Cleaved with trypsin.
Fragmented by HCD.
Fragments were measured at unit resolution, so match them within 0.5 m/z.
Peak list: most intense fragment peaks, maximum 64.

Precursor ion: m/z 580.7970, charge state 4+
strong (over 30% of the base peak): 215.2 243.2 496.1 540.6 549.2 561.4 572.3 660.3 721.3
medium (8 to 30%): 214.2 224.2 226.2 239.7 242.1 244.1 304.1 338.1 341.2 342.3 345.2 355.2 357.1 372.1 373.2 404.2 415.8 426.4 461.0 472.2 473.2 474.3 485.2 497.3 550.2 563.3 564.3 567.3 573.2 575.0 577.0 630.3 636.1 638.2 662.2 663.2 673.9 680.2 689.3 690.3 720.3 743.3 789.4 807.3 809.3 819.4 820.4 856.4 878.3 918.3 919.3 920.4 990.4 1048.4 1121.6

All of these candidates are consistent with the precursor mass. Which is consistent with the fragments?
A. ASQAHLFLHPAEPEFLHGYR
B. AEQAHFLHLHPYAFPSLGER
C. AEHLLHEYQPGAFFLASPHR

AEHLLHEYQPGAFFLASPHR, labeled C.

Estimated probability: 99%
Peak assignments: 496.1 (y4), 567.3 (y5), 680.2 (y6), 540.6 (y14^3), 338.1 (b3), 226.2 (b4^2), 415.8 (b7^2), 1121.6 (b9), 561.4 (b9^2), 673.9 (b12^2), 638.2 (b11^2 or b17^3)